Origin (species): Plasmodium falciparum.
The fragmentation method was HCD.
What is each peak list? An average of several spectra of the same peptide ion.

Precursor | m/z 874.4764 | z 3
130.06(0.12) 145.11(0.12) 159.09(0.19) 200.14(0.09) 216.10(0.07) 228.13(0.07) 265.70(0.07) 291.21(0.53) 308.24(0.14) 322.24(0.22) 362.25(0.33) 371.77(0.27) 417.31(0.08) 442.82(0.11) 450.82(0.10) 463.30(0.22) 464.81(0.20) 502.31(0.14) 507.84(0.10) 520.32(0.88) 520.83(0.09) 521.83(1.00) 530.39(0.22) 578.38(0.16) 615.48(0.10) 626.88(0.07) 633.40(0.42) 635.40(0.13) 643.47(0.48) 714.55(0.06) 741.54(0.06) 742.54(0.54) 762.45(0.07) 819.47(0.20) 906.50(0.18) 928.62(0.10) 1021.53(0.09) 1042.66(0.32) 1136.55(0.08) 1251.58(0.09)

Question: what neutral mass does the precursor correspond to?
Result 2620.407 Da; calc: (m/z − 1.00728) × 3.

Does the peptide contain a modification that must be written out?
Yes. Present: an iTRAQ 4-plex tag on the N-terminus, an iTRAQ 4-plex tag on K1 and an iTRAQ 4-plex tag on K20.

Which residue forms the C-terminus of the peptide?
Lysine (K).

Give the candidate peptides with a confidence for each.
[iTRAQ4plex]-K[iTRAQ4plex]LIVWNINTDDDSGEIGTAK[iTRAQ4plex]
Confidence: 99%

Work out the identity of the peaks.
145.11 intact tag; 159.09 immonium W; 200.14 int(NI-CO); 216.10 int(NT); 228.13 int(NI); 265.70 b2++; 291.21 y1+; 322.24 b3++; 362.25 y2+; 371.77 b4++; 417.31 b1+; 463.30 y3+; 464.81 b5++; 502.31 y4-H2O+; 520.32 y4+; 521.83 b6++; 530.39 b2+; 578.38 b7++; 615.48 a3+; 633.40 y5+; 635.40 b8++; 643.47 b3+; 714.55 a4+; 742.54 b4+; 762.45 y6+; 819.47 y7+; 906.50 y8+; 928.62 b5+; 1021.53 y9+; 1042.66 b6+; 1136.55 y10+; 1251.58 y11+